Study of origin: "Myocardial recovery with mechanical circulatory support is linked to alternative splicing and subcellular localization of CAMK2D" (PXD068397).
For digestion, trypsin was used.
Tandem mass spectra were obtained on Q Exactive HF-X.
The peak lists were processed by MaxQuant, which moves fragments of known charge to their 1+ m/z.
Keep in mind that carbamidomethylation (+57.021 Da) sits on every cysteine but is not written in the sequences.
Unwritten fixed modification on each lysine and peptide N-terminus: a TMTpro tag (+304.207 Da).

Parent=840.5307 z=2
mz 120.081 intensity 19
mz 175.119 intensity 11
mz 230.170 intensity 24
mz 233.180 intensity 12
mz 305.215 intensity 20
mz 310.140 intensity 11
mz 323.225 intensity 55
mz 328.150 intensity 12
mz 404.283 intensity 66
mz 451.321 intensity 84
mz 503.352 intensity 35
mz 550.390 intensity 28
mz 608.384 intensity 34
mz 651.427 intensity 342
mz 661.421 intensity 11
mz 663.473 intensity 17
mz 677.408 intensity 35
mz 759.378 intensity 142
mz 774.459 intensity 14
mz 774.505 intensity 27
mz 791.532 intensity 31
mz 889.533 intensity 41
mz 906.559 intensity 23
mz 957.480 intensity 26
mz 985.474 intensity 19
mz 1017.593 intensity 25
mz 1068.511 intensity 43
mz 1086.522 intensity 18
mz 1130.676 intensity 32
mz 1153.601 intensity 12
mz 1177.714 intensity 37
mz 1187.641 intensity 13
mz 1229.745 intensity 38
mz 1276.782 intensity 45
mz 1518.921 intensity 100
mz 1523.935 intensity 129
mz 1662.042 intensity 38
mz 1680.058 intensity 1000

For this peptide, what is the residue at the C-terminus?
Lysine (K).

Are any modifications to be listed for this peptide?
Modifications to report: none.

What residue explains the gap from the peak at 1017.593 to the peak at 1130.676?
The gap is 113.083, which matches leucine or isoleucine (L/I), residue mass 113.084.

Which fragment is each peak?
{"305.215": "whole tag", "404.283": "b1", "451.321": "y1", "503.352": "b2", "550.390": "y2", "661.421": "b4", "663.473": "y3", "774.505": "b5", "791.532": "y4", "889.533": "b6", "906.559": "y5", "1017.593": "b7", "1130.676": "b8", "1177.714": "y8", "1229.745": "b9", "1276.782": "y9", "1680.058": "precursor"}

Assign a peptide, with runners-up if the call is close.
VVGTIDQLVK
P(correct): 99%

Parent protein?
SURP and G-patch domain-containing protein 2 (SUGP2, Q8IX01), residues 586 to 595.

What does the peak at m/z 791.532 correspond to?
The peak at m/z 791.532 belongs to y4, i.e. the last 4 residues (QLVK), charge 1+.

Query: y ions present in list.
y1, y2, y3, y4, y5, y8 and y9.